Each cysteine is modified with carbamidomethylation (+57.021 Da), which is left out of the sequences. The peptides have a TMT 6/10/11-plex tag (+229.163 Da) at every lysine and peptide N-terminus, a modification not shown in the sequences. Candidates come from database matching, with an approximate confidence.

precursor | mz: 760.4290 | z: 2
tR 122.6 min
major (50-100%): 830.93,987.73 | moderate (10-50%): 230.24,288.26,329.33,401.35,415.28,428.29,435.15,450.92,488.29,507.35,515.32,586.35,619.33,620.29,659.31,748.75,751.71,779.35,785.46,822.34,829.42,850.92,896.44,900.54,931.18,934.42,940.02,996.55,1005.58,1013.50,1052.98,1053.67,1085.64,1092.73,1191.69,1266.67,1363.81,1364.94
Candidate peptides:
* VVSAPCLELFR: high, 99%
Mods: only the fixed ones | Elemental formula: C66[13C]4H115N16[15N]O18S | Calculated mass: 1518.8431 Da | Taxon: Paratrimastix pyriformis | Measured neutral mass: 1518.843 Da | Residues whose order the peaks leave open: P5-E8, L9-R11
Fragment annotation: {"b_1": 329.33, "b_2": 428.29, "y_3": 435.15, "b_3": 515.32, "b_4": 586.35, "precursor-H2O++": 751.71, "y_7": 934.42, "y_8": 1005.58, "b_8": 1085.64, "y_9": 1092.73, "y_10": 1191.69}

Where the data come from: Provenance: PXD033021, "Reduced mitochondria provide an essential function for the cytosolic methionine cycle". Organism(s): Paratrimastix pyriformis. Sample details: material: cells; tmt channels: differential centrifugation subcellular fractions (LOPIT). The sample was digested using trypsin. The peptide ions were fragmented by CID; the mass spectrometer was Orbitrap Fusion. Low-resolution MS/MS; allow 0.5 m/z on fragment masses.